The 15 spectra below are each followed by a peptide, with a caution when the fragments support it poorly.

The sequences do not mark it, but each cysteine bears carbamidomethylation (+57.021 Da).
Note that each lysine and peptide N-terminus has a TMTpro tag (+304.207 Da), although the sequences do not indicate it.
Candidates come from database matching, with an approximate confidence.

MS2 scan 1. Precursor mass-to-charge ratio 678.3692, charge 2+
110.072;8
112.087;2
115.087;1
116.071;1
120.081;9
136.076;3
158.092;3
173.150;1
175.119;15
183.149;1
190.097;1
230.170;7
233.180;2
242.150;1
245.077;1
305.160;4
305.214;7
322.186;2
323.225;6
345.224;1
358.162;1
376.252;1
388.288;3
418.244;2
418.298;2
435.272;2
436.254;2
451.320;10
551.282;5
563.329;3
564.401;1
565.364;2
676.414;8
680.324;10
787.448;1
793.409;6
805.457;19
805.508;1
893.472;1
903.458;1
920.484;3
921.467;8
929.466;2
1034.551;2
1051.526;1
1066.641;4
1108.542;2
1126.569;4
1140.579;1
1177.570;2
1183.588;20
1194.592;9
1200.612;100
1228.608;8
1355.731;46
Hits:
1. MDELQLFR (very high)
Labelled peaks:
112.087,immonium R-NH3
120.081,immonium F
158.092,y1-NH3
175.119,y1
305.160,y2-NH3
305.214,tag ion
322.186,y2
358.162,internal-DEL
418.244,y3-NH3
435.272,y3
436.254,b1
551.282,b2
563.329,y4
676.414,y5
680.324,b3
787.448,y6-H2O
793.409,b4
805.457,y6
893.472,a5
903.458,b5-H2O
920.484,y7
921.467,b5
1034.551,b6
1355.731,prec

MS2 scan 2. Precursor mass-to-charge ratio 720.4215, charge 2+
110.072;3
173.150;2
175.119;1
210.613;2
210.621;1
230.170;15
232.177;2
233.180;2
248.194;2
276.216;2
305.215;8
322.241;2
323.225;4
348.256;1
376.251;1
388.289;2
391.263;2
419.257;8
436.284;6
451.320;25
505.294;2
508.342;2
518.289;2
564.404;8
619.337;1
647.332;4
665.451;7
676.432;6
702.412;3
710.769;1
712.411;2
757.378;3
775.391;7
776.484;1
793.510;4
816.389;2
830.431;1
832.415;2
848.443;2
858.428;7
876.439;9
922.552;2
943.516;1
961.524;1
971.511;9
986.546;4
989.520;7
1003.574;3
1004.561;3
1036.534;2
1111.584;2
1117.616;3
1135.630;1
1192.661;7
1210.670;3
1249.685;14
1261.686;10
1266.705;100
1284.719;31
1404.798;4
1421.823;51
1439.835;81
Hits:
1. VNEDNLK (high)
Labelled peaks:
305.215,tag ion
451.320,y1
564.404,y2
848.443,a5
858.428,b5-H2O
876.439,b5
961.524,a6
971.511,b6-H2O
989.520,b6
1439.835,prec

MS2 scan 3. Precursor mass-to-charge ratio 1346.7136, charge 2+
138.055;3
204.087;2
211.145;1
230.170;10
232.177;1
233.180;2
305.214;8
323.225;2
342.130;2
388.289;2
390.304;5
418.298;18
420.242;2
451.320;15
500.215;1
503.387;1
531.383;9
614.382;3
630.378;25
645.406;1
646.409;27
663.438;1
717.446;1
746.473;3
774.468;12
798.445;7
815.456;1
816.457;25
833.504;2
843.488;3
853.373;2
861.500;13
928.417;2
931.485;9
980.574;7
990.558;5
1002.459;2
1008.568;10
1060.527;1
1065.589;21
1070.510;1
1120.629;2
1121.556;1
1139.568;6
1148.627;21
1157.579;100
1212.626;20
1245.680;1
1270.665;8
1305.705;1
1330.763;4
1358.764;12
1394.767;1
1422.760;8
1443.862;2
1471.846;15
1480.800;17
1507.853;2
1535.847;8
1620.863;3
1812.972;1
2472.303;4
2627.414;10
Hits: no confident match

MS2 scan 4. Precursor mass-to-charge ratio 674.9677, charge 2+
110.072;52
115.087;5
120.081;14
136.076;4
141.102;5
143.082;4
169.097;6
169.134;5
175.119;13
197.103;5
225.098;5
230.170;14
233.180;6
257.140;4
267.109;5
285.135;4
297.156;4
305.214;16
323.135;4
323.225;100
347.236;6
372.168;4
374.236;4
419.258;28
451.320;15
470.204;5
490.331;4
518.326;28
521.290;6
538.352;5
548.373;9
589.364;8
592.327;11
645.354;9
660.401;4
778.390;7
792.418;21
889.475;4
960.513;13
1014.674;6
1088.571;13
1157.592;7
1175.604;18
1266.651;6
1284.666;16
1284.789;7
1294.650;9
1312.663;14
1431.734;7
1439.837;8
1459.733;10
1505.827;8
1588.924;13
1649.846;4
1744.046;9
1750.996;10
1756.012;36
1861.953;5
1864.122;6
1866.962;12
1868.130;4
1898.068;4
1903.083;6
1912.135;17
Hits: no peptide assigned

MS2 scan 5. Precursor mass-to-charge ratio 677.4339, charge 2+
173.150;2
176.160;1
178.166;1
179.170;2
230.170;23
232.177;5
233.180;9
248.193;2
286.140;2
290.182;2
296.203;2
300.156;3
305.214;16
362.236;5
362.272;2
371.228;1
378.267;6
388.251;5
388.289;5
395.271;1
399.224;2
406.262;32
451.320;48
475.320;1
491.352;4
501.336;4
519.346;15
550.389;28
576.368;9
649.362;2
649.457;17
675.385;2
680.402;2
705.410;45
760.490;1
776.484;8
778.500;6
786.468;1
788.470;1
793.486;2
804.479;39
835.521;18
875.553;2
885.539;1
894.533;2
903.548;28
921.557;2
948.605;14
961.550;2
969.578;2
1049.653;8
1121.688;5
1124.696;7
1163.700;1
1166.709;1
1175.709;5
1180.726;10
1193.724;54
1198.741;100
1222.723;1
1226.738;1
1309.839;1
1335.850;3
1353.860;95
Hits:
1. TLGEVVK (high)
Labelled peaks:
286.140,internal-GEV
300.156,internal-LGE
305.214,tag ion
378.267,a1
399.224,internal-LGEV
406.262,b1
451.320,y1
491.352,a2
501.336,b2-H2O
519.346,b2
550.389,y2
576.368,b3
649.457,y3
705.410,b4
760.490,y4-H2O
776.484,a5
778.500,y4
786.468,b5-H2O
804.479,b5
835.521,y5
875.553,a6
885.539,b6-H2O
903.548,b6
948.605,y6
1353.860,prec

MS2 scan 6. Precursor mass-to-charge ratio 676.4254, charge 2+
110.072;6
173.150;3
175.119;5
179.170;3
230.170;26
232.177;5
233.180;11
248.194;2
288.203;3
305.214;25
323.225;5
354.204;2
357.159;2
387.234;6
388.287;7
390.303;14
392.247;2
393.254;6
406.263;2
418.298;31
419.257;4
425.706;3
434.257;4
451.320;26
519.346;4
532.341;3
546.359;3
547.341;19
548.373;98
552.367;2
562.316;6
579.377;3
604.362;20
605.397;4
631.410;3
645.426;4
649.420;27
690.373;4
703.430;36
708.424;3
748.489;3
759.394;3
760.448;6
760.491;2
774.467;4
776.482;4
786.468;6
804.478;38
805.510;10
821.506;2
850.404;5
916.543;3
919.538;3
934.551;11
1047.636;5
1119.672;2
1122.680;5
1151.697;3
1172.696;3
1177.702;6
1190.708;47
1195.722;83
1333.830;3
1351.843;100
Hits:
1. LEGVTPK (high)
Labelled peaks:
305.214,tag ion
390.303,a1
418.298,b1
451.320,y1
519.346,a2
547.341,b2
548.373,y2
604.362,b3
631.410,y3-H2O
649.420,y3
703.430,b4
748.489,y4
776.482,a5
786.468,b5-H2O
804.478,b5
805.510,y5
916.543,y6-H2O
934.551,y6
1351.843,prec

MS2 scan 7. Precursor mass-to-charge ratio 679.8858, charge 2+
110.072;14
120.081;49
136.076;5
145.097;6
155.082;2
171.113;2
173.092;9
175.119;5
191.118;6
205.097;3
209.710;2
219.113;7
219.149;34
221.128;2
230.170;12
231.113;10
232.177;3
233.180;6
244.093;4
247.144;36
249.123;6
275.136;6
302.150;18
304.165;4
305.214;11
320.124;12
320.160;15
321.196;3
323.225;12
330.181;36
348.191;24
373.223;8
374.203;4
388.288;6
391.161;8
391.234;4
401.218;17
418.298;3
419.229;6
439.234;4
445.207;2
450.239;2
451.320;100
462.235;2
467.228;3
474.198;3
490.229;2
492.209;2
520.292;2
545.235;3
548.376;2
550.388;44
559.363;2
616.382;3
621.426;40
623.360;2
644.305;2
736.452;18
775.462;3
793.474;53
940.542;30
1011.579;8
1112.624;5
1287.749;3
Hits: no reliable match

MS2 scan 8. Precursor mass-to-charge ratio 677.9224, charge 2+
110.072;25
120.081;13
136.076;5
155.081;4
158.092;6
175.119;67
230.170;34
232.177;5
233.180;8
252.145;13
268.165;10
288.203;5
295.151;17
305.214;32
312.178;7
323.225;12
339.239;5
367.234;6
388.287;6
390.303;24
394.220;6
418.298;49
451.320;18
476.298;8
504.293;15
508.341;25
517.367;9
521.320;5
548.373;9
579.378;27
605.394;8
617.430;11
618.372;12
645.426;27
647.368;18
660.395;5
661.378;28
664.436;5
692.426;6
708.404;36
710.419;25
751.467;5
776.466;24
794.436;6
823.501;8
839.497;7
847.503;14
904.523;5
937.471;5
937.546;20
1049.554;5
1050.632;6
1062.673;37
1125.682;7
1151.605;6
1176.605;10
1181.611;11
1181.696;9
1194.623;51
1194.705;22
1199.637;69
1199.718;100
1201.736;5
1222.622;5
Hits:
1. LNIMAGK (high)
Labelled peaks:
305.214,tag ion
390.303,a1
418.298,b1
451.320,y1
508.341,y2
579.378,y3
617.430,a3
645.426,b3
710.419,y4
776.466,b4
823.501,y5
847.503,b5
904.523,b6
937.546,y6

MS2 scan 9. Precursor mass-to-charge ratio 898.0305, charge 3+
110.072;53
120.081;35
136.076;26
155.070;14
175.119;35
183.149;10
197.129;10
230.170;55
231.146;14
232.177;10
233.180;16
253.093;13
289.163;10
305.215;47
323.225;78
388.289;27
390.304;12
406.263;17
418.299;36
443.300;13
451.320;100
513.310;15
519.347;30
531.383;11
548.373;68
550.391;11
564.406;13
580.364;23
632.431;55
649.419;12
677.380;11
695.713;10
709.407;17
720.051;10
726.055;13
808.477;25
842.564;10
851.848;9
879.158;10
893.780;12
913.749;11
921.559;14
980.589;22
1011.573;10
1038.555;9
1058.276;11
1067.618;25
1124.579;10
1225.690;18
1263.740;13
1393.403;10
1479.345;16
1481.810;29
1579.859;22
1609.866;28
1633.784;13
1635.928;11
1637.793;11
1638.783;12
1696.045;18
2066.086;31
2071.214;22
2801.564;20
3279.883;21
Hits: no reliable match

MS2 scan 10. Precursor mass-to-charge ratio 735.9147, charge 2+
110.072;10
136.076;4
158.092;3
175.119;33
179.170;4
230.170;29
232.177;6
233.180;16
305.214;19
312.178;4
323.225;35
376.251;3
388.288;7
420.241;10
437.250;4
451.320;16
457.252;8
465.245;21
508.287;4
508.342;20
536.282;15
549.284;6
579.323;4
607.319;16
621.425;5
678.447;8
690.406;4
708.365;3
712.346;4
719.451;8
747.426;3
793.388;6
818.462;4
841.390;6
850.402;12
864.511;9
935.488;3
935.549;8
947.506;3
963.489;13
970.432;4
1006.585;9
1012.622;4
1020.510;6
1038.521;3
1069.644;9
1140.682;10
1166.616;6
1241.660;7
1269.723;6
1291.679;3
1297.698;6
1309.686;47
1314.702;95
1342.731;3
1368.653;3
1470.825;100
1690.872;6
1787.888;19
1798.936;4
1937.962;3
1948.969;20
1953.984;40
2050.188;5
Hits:
1. CAAEGGLGK (high)
Labelled peaks:
305.214,tag ion
437.250,a1
451.320,y1
465.245,b1
508.287,a2
508.342,y2
536.282,b2
579.323,a3
607.319,b3
621.425,y3
678.447,y4
793.388,b5
850.402,b6
864.511,y6
935.488,a7
935.549,y7
963.489,b7
1006.585,y8
1020.510,b8
1470.825,prec

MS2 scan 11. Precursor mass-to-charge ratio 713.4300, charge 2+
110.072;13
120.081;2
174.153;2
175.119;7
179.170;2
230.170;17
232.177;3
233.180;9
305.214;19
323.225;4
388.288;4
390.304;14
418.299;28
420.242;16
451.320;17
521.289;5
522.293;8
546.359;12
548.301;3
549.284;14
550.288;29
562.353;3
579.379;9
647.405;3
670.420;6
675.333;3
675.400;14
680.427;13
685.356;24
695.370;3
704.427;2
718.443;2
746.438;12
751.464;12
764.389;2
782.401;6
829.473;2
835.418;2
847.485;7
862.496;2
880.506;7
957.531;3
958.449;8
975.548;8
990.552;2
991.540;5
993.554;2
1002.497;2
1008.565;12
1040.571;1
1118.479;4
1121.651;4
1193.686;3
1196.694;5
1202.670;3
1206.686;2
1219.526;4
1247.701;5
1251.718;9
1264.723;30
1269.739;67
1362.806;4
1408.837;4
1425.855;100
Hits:
1. IQEATQK (very high)
Labelled peaks:
305.214,tag ion
390.304,a1
418.299,b1
451.320,y1
546.359,b2
562.353,y2-NH3
579.379,y2
647.405,a3
675.400,b3
680.427,y3
704.427,prec-H2O 2+
718.443,a4
746.438,b4
751.464,y4
829.473,b5-H2O
847.485,b5
862.496,y5-H2O
880.506,y5
957.531,b6-H2O
975.548,b6
990.552,y6-H2O
991.540,y6-NH3
1008.565,y6
1425.855,prec

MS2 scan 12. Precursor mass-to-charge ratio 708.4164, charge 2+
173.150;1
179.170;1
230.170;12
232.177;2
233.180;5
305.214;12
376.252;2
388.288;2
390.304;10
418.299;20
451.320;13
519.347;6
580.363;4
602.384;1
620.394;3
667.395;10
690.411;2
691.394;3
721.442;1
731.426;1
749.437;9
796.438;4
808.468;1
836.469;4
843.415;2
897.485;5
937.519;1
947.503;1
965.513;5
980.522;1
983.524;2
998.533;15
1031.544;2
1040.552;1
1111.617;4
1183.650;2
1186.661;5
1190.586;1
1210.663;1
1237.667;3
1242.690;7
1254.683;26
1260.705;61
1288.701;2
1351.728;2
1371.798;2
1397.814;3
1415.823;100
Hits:
1. ITTESEK (very high)
Labelled peaks:
305.214,tag ion
390.304,a1
418.299,b1
451.320,y1
519.347,b2
580.363,y2
602.384,b3-H2O
620.394,b3
667.395,y3
721.442,a4
731.426,b4-H2O
749.437,b4
796.438,y4
808.468,a5
836.469,b5
897.485,y5
937.519,a6
947.503,b6-H2O
965.513,b6
980.522,y6-H2O
998.533,y6
1415.823,prec

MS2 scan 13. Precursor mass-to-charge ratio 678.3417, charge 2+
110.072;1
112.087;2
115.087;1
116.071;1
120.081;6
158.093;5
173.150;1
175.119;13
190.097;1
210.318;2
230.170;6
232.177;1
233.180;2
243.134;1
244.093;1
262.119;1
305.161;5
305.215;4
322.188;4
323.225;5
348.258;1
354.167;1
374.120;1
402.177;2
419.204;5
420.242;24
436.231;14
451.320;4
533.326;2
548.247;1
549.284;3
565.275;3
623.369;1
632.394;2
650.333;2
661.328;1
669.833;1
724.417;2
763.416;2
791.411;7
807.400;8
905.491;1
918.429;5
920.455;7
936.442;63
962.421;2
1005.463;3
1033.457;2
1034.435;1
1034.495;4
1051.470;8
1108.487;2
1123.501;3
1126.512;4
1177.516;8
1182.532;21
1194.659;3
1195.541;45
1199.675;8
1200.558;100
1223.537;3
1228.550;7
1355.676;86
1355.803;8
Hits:
1. DEEIENFR (high)
Labelled peaks:
112.087,immonium R-NH3
120.081,immonium F
158.093,y1-NH3
175.119,y1
305.161,y2-NH3
305.215,tag ion
322.188,y2
419.204,y3-NH3
420.242,b1
436.231,y3
548.247,y4-NH3
549.284,b2
565.275,y4
650.333,a3
661.328,y5-NH3
669.833,prec-NH3 2+
763.416,a4
791.411,b4
807.400,y6
918.429,y7-H2O
920.455,b5
936.442,y7
1034.495,b6
1355.676,prec

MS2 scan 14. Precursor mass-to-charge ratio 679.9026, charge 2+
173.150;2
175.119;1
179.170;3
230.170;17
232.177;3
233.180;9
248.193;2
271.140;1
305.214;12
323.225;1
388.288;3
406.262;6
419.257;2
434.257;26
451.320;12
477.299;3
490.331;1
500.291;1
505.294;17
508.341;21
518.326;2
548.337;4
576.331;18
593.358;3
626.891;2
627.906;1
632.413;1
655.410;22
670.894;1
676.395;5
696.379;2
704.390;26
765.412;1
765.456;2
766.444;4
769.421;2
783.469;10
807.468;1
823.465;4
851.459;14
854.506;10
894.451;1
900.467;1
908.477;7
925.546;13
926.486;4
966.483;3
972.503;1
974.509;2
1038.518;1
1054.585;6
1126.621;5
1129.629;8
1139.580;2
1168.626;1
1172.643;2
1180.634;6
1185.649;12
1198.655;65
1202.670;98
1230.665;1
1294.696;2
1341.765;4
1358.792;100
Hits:
1. EAAQFGK (high)
Labelled peaks:
271.140,internal-AAQ
305.214,tag ion
406.262,a1
434.257,b1
451.320,y1
477.299,a2
490.331,y2-H2O
505.294,b2
508.341,y2
548.337,a3
576.331,b3
655.410,y3
670.894,prec-H2O 2+
676.395,a4
704.390,b4
765.456,y4-H2O
766.444,y4-NH3
783.469,y4
823.465,a5
851.459,b5
854.506,y5
908.477,b6
925.546,y6
1358.792,prec

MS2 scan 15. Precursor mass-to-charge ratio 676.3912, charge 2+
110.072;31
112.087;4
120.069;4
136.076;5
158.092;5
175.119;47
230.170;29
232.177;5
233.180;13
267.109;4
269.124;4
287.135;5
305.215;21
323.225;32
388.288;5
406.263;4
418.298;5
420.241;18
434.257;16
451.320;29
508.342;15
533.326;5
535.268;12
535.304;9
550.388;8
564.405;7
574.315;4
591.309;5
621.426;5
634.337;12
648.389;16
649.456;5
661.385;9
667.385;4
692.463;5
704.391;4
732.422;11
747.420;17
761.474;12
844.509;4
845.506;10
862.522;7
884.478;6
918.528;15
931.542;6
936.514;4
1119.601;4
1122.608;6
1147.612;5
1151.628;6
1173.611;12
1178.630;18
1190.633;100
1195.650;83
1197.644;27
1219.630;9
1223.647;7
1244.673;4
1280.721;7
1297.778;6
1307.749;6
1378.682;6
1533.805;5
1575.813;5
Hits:
1. ETIITSVER (high)
Labelled peaks:
112.087,immonium R-NH3
158.092,y1-NH3
175.119,y1
287.135,y2-NH3
305.215,tag ion
406.263,a1
434.257,b1
535.304,b2
591.309,y5
648.389,b3
667.385,prec-H2O 2+
704.391,y6
761.474,b4
844.509,b5-H2O
862.522,b5
918.528,y8
931.542,b6-H2O

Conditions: Biological source: Python bivittatus. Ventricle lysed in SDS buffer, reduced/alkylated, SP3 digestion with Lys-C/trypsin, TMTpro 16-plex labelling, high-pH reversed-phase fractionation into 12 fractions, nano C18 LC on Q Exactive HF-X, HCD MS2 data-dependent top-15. The protease here was trypsin. The spectra were recorded on Q Exactive HF-X. Multiply charged fragments may be listed at their singly charged m/z, since the data were charge-deconvoluted.